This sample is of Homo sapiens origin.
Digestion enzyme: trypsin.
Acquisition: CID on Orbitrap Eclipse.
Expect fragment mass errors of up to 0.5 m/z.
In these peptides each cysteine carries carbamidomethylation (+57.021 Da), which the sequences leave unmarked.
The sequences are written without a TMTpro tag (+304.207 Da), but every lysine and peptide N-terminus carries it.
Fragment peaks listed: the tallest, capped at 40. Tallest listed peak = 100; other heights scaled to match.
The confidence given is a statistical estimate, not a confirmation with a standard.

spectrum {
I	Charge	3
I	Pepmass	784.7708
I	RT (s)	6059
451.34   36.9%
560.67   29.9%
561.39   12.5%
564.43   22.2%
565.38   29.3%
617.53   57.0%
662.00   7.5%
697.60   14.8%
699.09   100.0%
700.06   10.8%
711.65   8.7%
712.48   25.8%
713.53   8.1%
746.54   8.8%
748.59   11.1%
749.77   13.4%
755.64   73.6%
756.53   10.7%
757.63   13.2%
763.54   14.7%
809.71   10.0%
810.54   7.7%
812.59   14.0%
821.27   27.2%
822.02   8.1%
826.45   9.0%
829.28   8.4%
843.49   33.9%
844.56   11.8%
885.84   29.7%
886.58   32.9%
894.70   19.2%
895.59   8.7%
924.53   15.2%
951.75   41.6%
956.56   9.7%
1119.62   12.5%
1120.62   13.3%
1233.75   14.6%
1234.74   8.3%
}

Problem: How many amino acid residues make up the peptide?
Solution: The peptide has 15 residues.

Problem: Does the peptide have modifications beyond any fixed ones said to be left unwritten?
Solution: Yes, it is modified: oxidation on M13.

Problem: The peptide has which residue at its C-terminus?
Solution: K (lysine).

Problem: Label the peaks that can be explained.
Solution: y1 451.34, y2 565.38, y3 712.48, y4 843.49, y5 956.56, y6 1119.62, b6 924.53, b8 1120.62, b9 1233.75, b9++ 617.53, b10++ 699.09, b11++ 755.64, b12++ 821.27, b13++ 894.70, b14++ 951.75, y4-NH3 826.45, b11-H2O++ 746.54, y3 isotope 713.53, y4 isotope 844.56, b9 isotope 1234.74

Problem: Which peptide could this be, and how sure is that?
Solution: SAAIYNPVIYIMM(ox)NK
Chance of being right: 90%
Competing matches: SAAIYNPVIYIM(ox)MNK [5%]
Localization is not certain.

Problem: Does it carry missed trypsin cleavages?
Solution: It has none.

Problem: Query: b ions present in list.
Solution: b6, b8, b9, b10, b11, b12, b13 and b14.